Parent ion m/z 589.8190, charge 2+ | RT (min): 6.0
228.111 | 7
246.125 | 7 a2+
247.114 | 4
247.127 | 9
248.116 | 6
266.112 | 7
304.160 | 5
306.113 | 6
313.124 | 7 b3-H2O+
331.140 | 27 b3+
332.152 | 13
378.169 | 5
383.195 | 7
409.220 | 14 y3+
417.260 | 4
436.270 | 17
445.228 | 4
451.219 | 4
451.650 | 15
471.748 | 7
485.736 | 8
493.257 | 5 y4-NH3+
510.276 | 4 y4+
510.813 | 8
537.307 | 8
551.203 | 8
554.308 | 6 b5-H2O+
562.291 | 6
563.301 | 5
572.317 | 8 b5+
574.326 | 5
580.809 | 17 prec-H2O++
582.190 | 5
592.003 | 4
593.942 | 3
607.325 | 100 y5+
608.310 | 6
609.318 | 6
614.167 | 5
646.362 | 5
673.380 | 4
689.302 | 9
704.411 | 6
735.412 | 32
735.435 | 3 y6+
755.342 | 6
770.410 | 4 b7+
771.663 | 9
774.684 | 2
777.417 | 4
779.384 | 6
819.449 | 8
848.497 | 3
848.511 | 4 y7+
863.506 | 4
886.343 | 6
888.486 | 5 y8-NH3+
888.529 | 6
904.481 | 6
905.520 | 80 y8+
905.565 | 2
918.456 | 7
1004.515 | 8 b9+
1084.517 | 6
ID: C(cam)IGLKPTPHR
Match probability: 99%
PTMs: carbamidomethylation on C1 | Chemical formula: C51H87N17O13S | Bonds covered: 7 of 9 | Measured neutral mass: 1177.623 Da | Order not fixed by the main ion series: C1-I2, P8-H9

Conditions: Digestion: trypsin. Recorded on timsTOF Pro.